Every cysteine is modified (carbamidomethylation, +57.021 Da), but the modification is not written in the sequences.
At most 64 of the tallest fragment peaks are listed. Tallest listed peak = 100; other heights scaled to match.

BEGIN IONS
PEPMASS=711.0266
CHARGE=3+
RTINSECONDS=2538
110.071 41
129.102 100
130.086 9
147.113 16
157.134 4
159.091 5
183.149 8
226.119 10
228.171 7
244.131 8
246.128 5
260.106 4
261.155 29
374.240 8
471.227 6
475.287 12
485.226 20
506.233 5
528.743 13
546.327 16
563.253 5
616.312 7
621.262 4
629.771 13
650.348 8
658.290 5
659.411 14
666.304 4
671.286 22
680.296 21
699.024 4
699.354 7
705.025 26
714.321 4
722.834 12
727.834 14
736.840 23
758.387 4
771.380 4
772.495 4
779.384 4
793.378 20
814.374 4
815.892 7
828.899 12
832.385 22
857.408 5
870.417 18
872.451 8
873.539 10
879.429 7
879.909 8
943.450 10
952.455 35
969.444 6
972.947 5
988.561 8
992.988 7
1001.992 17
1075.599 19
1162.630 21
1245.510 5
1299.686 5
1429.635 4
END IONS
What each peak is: 147.113 y_1; 261.155 y_2; 374.240 y_3; 475.287 y_4; 546.327 y_5; 659.411 y_6; 772.495 y_7; 873.539 y_8; 988.561 y_9; 1075.599 y_10; 1162.630 y_11; 1299.686 y_12; 650.348 y_12^2+; 758.387 y_14^2+; 815.892 y_15^2+; 872.451 y_16^2+; 952.455 y_17^2+; 1001.992 y_18^2+; 228.171 b_2; 616.312 b_5; 832.385 b_7; 969.444 b_8; 485.226 b_8^2+; 528.743 b_9^2+; 629.771 b_11^2+; 680.296 b_12^2+; 736.840 b_13^2+; 793.378 b_14^2+; 828.899 b_15^2+; 879.429 b_16^2+; 992.988 b_18^2+; 129.102 y_1-18; 130.086 y_1-17; 244.131 y_2-17; 943.450 y_17-18^2+; 814.374 b_7-18; 563.253 b_10-18^2+; 621.262 b_11-17^2+; 671.286 b_12-18^2+; 727.834 b_13-18^2+; 870.417 b_16-18^2+; 705.025 parent-18^3+; 260.106 internal-VC; 110.071 Imm-H
Sequence: KVCIDSEHSSDTLLATLNK
Conf.: confident, 99%
Mods: only the fixed ones
Chemical formula: C89H151N25O33S
Theoretical neutral mass: 2130.0627 Da
Source protein: Copper transport protein ATOX1 (Atox1, O08997)
Residues: 39-57
Taxon: Mus musculus
Precursor neutral mass: 2130.058 Da
Residues whose order the peaks leave open: S6-E7

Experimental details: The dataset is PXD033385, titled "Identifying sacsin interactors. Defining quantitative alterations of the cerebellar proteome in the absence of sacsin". The study's record names Homo sapiens and Mus musculus. Conditions of this sample: strain: C57BL/6; material: cerebellum; genotype: wild type; extract: whole tissue lysate (8 M urea); method: Orbitrap Exploris 480. Digestion of the proteins employed trypsin. Dissociation method: HCD.